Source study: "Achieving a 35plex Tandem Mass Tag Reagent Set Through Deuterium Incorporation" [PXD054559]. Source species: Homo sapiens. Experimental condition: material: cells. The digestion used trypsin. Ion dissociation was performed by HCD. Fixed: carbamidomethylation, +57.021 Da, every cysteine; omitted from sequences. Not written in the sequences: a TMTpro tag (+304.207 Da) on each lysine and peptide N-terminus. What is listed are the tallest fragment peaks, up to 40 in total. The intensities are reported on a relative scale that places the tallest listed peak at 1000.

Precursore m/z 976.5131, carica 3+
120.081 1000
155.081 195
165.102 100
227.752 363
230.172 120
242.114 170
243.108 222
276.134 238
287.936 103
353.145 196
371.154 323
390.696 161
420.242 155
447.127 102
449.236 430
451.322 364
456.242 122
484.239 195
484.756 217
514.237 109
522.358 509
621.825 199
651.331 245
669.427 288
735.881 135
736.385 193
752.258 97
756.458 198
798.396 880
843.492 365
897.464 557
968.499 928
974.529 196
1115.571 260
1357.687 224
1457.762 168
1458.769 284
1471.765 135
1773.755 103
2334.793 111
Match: DSGSFVAFQNIPGSELMSSFAK
Certainty: firm
Chemical formula: C119[13C]14H205N27[15N]4O40S; Calculated mass: 2926.5032 Da; Explained intensity: 73%; Cleavages seen: 14 of 21; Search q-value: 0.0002; Organism: Homo sapiens; Neutral mass: 2926.517 Da; Order not fixed by the main ion series: S2-S4, Q9-N10, P12-L16
Peak identities: 120.08 Imm-F, 155.08 int. PG, 242.11 int. PGS, 243.11 int. QN, 276.13 int. FQ, 371.15 int. PGSE, 420.24 b(1), 451.32 y(1), 484.24 int. PGSEL, 522.36 y(2), 651.33 b(4), 669.43 y(3), 756.46 y(4), 798.40 b(5), 843.49 y(5), 897.46 b(6), 968.50 b(7), 974.53 y(6), 1115.57 b(8), 1357.69 b(10), 1457.76 y(11), 1458.77 y(11) isotope